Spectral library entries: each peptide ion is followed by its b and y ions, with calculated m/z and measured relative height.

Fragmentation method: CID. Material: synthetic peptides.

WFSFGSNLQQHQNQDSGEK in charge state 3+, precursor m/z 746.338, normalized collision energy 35
	peak 268.122 0.01 y5^2+
	peak 276.155 0.01 y2
	peak 332.151 0.01 y6^2+
	peak 333.177 0.01 y3
	peak 334.155 0.07 b2
	peak 389.172 0.01 y7^2+
	peak 420.209 0.02 y4
	peak 421.187 0.04 b3
	peak 453.202 0.01 y8^2+
	peak 521.731 0.01 y9^2+
	peak 535.236 0.01 y5
	peak 568.255 0.01 b4
	peak 585.760 0.01 y10^2+
	peak 625.277 0.01 b5
	peak 663.294 0.01 y6
	peak 666.810 0.01 b11^2+
	peak 706.332 0.04 y12^2+
	peak 712.309 0.01 b6
	peak 730.839 0.03 b12^2+
	peak 763.353 0.05 y13^2+
	peak 777.337 0.01 y7
	peak 806.869 0.03 y14^2+
	peak 826.352 0.01 b7
	peak 835.380 0.21 y15^2+
	peak 905.396 0.01 y8
	peak 909.403 0.22 b15^2+
	peak 939.436 0.01 b8
	peak 952.919 1.00 b16^2+
	peak 981.430 0.01 b17^2+
	peak 1042.455 0.01 y9
	peak 1067.495 0.01 b9
	peak 1170.513 0.01 y10
	peak 1195.553 0.01 b10
	peak 1298.572 0.01 y11
	peak 1411.656 0.01 y12

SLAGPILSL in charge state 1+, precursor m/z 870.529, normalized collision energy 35
	peak 272.160 0.01 b3
	peak 329.182 0.01 b4
	peak 332.218 0.03 y3
	peak 426.235 0.02 b5
	peak 445.302 0.01 y4
	peak 539.319 0.45 b6
	peak 542.355 0.35 y5
	peak 599.376 0.79 y6
	peak 652.403 1.00 b7
	peak 670.413 0.81 y7
	peak 739.435 0.50 b8
	peak 783.497 0.01 y8

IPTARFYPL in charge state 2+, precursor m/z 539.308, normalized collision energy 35
	peak 211.144 0.04 b2
	peak 229.155 0.41 y2
	peak 270.169 0.01 b5^2+
	peak 312.192 0.01 b3
	peak 343.703 0.01 b6^2+
	peak 348.197 0.01 y5^2+
	peak 383.229 0.01 b4
	peak 392.218 0.03 y3
	peak 425.235 0.09 b7^2+
	peak 434.240 0.02 y7^2+
	peak 473.761 0.14 b8^2+
	peak 482.766 1.00 y8^2+
	peak 539.286 0.01 y4
	peak 539.330 0.01 b5
	peak 686.398 0.04 b6
	peak 695.388 0.02 y5
	peak 766.425 0.03 y6
	peak 849.462 0.59 b7
	peak 867.472 0.17 y7
	peak 946.515 0.01 b8
	peak 964.525 0.09 y8

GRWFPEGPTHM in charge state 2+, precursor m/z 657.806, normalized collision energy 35
	peak 214.130 0.03 b2
	peak 287.117 0.19 y2
	peak 336.145 0.03 y6^2+
	peak 387.190 0.01 b6^2+
	peak 388.165 0.03 y3
	peak 400.209 0.04 b3
	peak 415.701 0.01 b7^2+
	peak 458.205 0.03 y8^2+
	peak 464.227 0.05 b8^2+
	peak 485.218 0.09 y4
	peak 514.751 0.03 b9^2+
	peak 542.239 0.56 y5
	peak 547.278 0.71 b4
	peak 551.245 0.09 y9^2+
	peak 583.281 1.00 b10^2+
	peak 629.295 0.10 y10^2+
	peak 644.330 0.11 b5
	peak 671.282 0.03 y6
	peak 768.334 0.52 y7
	peak 773.373 0.60 b6
	peak 830.394 0.19 b7
	peak 915.403 0.06 y8
	peak 927.447 0.03 b8
	peak 1028.495 0.49 b9
	peak 1101.482 0.07 y9
	peak 1165.554 0.02 b10

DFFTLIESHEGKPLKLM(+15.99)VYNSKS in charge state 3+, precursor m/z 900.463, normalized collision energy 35
	peak 263.103 0.01 b2
	peak 321.177 0.01 y3
	peak 349.179 0.01 y6^2+
	peak 410.171 0.02 b3
	peak 435.220 0.02 y4
	peak 479.239 0.01 y8^2+
	peak 511.219 0.04 b4
	peak 543.287 0.02 y9^2+
	peak 598.283 0.04 y5
	peak 610.285 0.01 b10^2+
	peak 624.303 0.06 b5
	peak 648.355 0.07 y11^2+
	peak 697.352 0.04 y6
	peak 712.403 0.03 y12^2+
	peak 737.387 0.06 b6
	peak 740.913 0.06 y13^2+
	peak 751.370 0.05 b13^2+
	peak 805.435 0.07 y14^2+
	peak 844.387 0.25 y7
	peak 871.959 1.00 b15^2+
	peak 873.964 0.11 y15^2+
	peak 917.480 0.10 y16^2+
	peak 928.501 0.06 b16^2+
	peak 953.461 0.03 b8
	peak 957.471 0.06 y8
	peak 982.001 0.10 y17^2+
	peak 1002.019 0.04 b17^2+
	peak 1038.543 0.29 y18^2+
	peak 1051.553 0.04 b18^2+
	peak 1085.566 0.03 y9
	peak 1090.520 0.05 b9
	peak 1095.085 0.16 y19^2+
	peak 1145.609 0.19 y20^2+
	peak 1190.106 0.14 b20^2+
	peak 1198.650 0.04 y10
	peak 1219.143 0.17 y21^2+
	peak 1219.563 0.17 b10
	peak 1233.622 0.79 b21^2+
	peak 1276.584 0.02 b11
	peak 1292.678 0.01 y22^2+
	peak 1295.703 0.07 y11
	peak 1297.670 0.02 b22^2+
	peak 1404.679 0.05 b12
	peak 1423.798 0.01 y12
	peak 1480.819 0.01 y13
	peak 1501.732 0.01 b13
	peak 1609.862 0.01 y14
	peak 1614.816 0.01 b14
	peak 1742.911 0.01 b15

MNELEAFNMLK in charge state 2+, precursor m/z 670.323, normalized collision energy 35
	peak 246.091 0.24 b2
	peak 260.197 0.11 y2
	peak 375.133 0.30 b3
	peak 391.237 0.08 y3
	peak 426.718 0.02 y7^2+
	peak 483.260 0.03 y8^2+
	peak 488.217 0.25 b4
	peak 505.280 0.29 y4
	peak 547.781 0.04 y9^2+
	peak 604.803 0.15 y10^2+
	peak 617.260 0.24 b5
	peak 652.349 0.70 y5
	peak 688.297 0.09 b6
	peak 723.386 0.64 y6
	peak 835.365 0.09 b7
	peak 852.428 1.00 y7
	peak 949.408 0.06 b8
	peak 965.512 0.57 y8
	peak 1080.449 0.12 b9
	peak 1094.555 0.75 y9
	peak 1193.533 0.19 b10
	peak 1208.598 0.15 y10

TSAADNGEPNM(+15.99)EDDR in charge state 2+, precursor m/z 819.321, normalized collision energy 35
	peak 290.146 0.03 y2
	peak 331.161 0.02 b4
	peak 405.173 0.02 y3
	peak 446.188 0.04 b5
	peak 446.677 0.04 y7^2+
	peak 534.215 0.03 y4
	peak 560.231 0.02 b6
	peak 596.730 0.01 y10^2+
	peak 617.253 0.02 b7
	peak 654.244 0.01 y11^2+
	peak 681.251 0.05 y5
	peak 689.762 0.06 y12^2+
	peak 725.281 0.11 y13^2+
	peak 746.295 0.19 b8
	peak 768.797 0.03 y14^2+
	peak 795.294 0.01 y6
	peak 843.348 0.01 b9
	peak 892.346 1.00 y7
	peak 957.391 0.01 b10
	peak 1021.389 0.05 y8
	peak 1078.411 0.12 y9
	peak 1104.426 0.01 b11
	peak 1192.453 0.12 y10
	peak 1233.469 0.01 b12
	peak 1307.480 0.05 y11
	peak 1348.496 0.03 b13
	peak 1378.518 0.01 y12
	peak 1449.555 0.01 y13
	peak 1463.523 0.01 b14

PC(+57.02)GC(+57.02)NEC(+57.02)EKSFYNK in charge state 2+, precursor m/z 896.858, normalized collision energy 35
	peak 258.091 0.09 b2
	peak 261.156 0.10 y2
	peak 315.112 0.05 b3
	peak 424.219 0.22 y3
	peak 458.232 0.01 y7^2+
	peak 475.143 0.14 b4
	peak 538.247 0.01 y8^2+
	peak 568.202 0.03 b9^2+
	peak 571.287 0.30 y4
	peak 589.186 0.17 b5
	peak 602.769 0.08 y9^2+
	peak 611.718 0.01 b10^2+
	peak 658.320 0.74 y5
	peak 685.252 0.06 b11^2+
	peak 718.228 0.37 b6
	peak 739.806 0.03 y11^2+
	peak 766.784 0.09 b12^2+
	peak 768.316 0.51 y12^2+
	peak 786.414 0.53 y6
	peak 823.805 0.58 b13^2+
	peak 848.332 0.48 y13^2+
	peak 878.259 1.00 b7
	peak 915.457 0.16 y7
	peak 1007.302 0.41 b8
	peak 1075.488 0.39 y8
	peak 1135.396 0.70 b9
	peak 1204.530 0.20 y9
	peak 1222.429 0.13 b10
	peak 1318.573 0.18 y10
	peak 1369.497 0.42 b11
	peak 1478.604 0.09 y11
	peak 1532.560 0.37 b12
	peak 1535.625 0.34 y12
	peak 1646.603 0.05 b13

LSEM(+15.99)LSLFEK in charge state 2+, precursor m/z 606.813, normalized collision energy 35
	peak 201.123 0.08 b2
	peak 276.155 0.14 y2
	peak 312.174 0.10 y5^2+
	peak 330.166 0.05 b3
	peak 368.716 0.01 y6^2+
	peak 423.224 0.52 y3
	peak 442.233 0.06 y7^2+
	peak 477.201 0.18 b4
	peak 506.755 0.52 y8^2+
	peak 536.308 0.36 y4
	peak 590.285 0.21 b5
	peak 623.340 1.00 y5
	peak 677.317 0.08 b6
	peak 736.424 0.54 y6
	peak 790.401 0.10 b7
	peak 883.459 0.47 y7
	peak 937.470 0.09 b8
	peak 1012.502 0.46 y8
	peak 1066.513 0.12 b9
	peak 1099.534 0.32 y9